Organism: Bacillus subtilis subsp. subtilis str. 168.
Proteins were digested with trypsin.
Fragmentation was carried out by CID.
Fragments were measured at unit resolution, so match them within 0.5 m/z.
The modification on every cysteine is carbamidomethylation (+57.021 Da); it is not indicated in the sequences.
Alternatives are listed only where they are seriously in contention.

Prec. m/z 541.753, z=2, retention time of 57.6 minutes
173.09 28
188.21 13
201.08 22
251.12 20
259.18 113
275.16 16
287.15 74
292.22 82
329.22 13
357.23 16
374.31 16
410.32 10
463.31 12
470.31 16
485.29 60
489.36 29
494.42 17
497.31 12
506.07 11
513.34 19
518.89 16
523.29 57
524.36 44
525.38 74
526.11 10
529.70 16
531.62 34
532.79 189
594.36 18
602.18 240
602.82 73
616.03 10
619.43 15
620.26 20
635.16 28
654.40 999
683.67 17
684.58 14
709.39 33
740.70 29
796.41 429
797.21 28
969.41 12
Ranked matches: unknown
Neutral mass: 1081.491 Da